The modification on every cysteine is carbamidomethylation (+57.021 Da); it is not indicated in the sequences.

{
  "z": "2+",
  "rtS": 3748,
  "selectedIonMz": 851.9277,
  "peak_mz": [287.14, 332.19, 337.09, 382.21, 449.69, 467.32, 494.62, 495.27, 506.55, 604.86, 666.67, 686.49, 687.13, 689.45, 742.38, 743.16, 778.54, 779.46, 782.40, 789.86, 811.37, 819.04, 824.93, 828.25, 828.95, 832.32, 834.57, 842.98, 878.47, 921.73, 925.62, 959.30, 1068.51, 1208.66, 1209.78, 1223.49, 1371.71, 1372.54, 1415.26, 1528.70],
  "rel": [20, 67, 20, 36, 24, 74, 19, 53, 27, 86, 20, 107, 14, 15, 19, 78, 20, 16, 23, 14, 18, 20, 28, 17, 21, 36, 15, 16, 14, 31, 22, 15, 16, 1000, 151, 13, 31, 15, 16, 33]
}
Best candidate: FALYPGEE[+14.0157]FEFALR (0.80) / FALYPGE[+14.0157]EFEFALR (0.05)
These differ only in where the modification sits.
Ion assignments, taking the likeliest candidate: 506.55 is y4 | 782.40 is y6 | 925.62 is y7 | 1208.66 is y10 | 604.86 is y10²⁺ | 1371.71 is y11 | 686.49 is y11²⁺ | 743.16 is y12²⁺ | 332.19 is b3 | 495.27 is b4 | 921.73 is b8 | 1068.51 is b9 | 1528.70 is b13 | 467.32 is a4 | 1209.78 is y10 M+1 | 1372.54 is y11 M+1

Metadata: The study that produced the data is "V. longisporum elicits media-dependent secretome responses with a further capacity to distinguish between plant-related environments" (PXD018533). The sample was obtained from Verticillium longisporum. Sample details: strain: Vl43; material: culture supernatant (exoproteome); medium: simulated xylem medium; time: 4 days in test medium after 4 days pre-culture. Proteins were cut into peptides with trypsin. Tandem mass spectra were obtained on LTQ Orbitrap Velos by means of CID fragmentation. Low-resolution MS/MS; allow 0.5 m/z on fragment masses.